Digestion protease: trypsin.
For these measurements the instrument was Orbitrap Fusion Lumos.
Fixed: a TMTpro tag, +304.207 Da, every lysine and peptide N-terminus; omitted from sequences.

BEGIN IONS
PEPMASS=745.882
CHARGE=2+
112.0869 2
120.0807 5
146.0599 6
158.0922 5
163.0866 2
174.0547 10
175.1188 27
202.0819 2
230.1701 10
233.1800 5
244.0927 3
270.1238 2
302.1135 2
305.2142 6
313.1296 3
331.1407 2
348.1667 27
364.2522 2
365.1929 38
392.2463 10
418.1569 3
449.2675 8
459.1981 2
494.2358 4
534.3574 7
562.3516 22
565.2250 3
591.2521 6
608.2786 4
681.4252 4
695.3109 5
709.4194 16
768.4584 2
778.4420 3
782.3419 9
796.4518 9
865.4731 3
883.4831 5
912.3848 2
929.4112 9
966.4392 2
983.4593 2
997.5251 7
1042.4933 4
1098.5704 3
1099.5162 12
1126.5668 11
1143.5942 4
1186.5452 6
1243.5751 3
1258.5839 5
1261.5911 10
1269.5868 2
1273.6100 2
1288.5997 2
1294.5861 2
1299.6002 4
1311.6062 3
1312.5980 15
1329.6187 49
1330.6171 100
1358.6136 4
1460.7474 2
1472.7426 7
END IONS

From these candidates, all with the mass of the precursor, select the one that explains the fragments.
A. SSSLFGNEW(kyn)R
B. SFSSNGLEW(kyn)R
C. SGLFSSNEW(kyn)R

C, that is, SGLFSSNEW(kyn)R. b and y ion matches: 9 for A, 7 for B and 17 for C.

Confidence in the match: high
Labelled peaks:
| m/z | ion |
|---|---|
| 175.1188 | y1 |
| 365.1929 | y2 |
| 494.2358 | y3 |
| 608.2786 | y4 |
| 695.3109 | y5 |
| 782.3419 | y6 |
| 929.4112 | y7 |
| 1042.4933 | y8 |
| 1099.5162 | y9 |
| 392.2463 | b1 |
| 449.2675 | b2 |
| 562.3516 | b3 |
| 709.4194 | b4 |
| 796.4518 | b5 |
| 883.4831 | b6 |
| 997.5251 | b7 |
| 1126.5668 | b8 |
| 158.0922 | y1-NH3 |
| 348.1667 | y2-NH3 |
| 591.2521 | y4-NH3 |
| 912.3848 | y7-NH3 |
| 778.4420 | b5-H2O |
| 865.4731 | b6-H2O |
| 364.2522 | a1 |
| 534.3574 | a3 |
| 681.4252 | a4 |
| 768.4584 | a5 |
| 1098.5704 | a8 |
| 202.0819 | int. SN |
| 244.0927 | int. NE |
| 418.1569 | int. SSNE |
| 112.0869 | R-NH3 immonium |
| 120.0807 | F immonium |
| 305.2142 | whole tag |